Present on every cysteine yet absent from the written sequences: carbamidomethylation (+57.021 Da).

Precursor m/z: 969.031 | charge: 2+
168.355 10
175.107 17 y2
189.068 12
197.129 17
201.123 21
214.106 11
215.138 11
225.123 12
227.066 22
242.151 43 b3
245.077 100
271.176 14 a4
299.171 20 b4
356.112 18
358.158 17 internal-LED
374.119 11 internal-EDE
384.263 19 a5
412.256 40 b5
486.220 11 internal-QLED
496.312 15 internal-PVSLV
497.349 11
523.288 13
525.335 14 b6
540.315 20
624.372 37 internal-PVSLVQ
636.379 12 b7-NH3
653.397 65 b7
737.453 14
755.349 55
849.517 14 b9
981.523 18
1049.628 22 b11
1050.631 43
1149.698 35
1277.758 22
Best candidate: IGAGLLQPVSLVQLEDEVG [90%]
Formula: C86H145N21O29
Matched intensity: 45%
Cleavages seen: 8 of 18
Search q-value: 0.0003
Residues the ladder does not order: I1-A3, P8-V9, S10-L11, V12-E17, V18-G19

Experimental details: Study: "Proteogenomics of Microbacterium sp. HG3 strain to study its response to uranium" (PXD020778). The sample derives from Microbacterium sp. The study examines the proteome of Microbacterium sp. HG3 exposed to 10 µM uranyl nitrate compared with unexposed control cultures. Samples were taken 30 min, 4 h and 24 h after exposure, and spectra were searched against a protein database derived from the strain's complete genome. Conditions of this sample: strain: HG3. For digestion, trypsin was used. Spectra were acquired on Q Exactive HF.